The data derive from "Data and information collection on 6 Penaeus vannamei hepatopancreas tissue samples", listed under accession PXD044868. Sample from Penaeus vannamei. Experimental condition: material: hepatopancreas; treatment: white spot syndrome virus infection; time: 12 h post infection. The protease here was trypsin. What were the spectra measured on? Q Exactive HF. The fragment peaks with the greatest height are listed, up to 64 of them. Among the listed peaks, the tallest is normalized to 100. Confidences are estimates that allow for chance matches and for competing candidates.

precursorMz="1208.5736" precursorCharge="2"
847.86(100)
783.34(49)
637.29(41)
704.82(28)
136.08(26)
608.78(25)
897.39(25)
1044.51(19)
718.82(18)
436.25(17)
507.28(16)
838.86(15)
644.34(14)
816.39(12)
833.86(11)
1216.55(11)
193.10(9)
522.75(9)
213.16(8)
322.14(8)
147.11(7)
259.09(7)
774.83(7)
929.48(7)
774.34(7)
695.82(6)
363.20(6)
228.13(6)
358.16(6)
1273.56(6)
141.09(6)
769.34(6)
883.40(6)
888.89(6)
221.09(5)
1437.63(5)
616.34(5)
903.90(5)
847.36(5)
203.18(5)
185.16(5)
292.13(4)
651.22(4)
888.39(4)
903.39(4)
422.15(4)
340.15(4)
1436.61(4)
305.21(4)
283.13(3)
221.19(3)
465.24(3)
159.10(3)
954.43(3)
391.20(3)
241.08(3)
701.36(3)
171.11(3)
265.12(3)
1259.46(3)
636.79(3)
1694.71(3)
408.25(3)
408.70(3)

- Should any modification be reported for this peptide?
  Yes. Modification(s): an iTRAQ 8-plex tag on the N-terminus.

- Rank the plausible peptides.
  (itraq8)-MAHGDLDGDGYEEVIVAGYT
Probability: 99%
Close rivals: none close

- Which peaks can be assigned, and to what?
  imm Y at 136.08; internal VA at 171.11; internal VI-CO at 185.16; internal GY-CO at 193.10; internal VI at 213.16; internal GY at 221.09; internal VAG at 228.13; internal EE-H2O at 241.08; internal EE at 259.09; y2-H2O at 265.12; y2 at 283.13; internal AGY at 292.13; y3-H2O at 322.14; y3 at 340.15; internal EEV at 358.16; internal VAGY at 391.20; a1 at 408.25; internal YEE at 422.15; b1 at 436.25; b2 at 507.28; a3 at 616.34; b10(2+) at 637.29; b3 at 644.34; b4 at 701.36; b11(2+) at 718.82; b12-H2O(2+) at 774.34; b12-H2O(2+) 13C at 774.83; b12(2+) at 783.34; b5 at 816.39; b13-H2O(2+) at 838.86; b13(2+) at 847.86; b14-H2O(2+) at 888.39; b14-H2O(2+) 13C at 888.89; b14(2+) at 897.39; b6 at 929.48; b7 at 1044.51; b9 at 1216.55; b10 at 1273.56; b13 at 1694.71

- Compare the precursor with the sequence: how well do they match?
  Calculated m/z 1208.5676 implies an error of +4.9 ppm.

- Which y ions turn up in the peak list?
  y2 and y3.